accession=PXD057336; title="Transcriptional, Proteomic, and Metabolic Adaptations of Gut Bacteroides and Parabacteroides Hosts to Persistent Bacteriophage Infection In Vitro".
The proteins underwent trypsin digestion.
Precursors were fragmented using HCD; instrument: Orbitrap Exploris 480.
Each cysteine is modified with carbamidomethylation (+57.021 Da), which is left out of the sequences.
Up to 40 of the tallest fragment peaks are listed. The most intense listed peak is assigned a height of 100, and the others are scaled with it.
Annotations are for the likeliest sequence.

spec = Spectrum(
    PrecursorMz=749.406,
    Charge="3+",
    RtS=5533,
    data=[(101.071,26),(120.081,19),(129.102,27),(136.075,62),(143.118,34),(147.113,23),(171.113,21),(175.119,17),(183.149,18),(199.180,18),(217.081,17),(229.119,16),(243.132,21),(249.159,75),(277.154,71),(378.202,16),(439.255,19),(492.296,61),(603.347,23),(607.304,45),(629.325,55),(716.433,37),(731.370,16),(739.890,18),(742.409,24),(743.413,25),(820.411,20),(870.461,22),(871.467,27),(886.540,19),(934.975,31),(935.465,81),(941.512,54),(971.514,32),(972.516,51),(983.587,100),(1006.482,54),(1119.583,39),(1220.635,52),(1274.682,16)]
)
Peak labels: 147.113 y1; 603.347 y5; 716.433 y6; 886.540 y8; 983.587 y9; 492.296 y9^2+; 171.113 b2; 129.102 y1-18; 143.118 a2; 101.071 immonium Q; 136.075 immonium Y
Matches:
#1 GLSSLTNGYLEQPGIIQSQLK, probability 90%
Molecular formula: C99H164N26O33
Calculated monoisotopic mass: 2245.1954 Da
Intensity explained: 31%
Bonds covered: 6 of 20
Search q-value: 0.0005
Observed mass: 2245.196 Da
Residues whose order the peaks leave open: G1-L2, S3-Q12, G14-I15, Q17-L20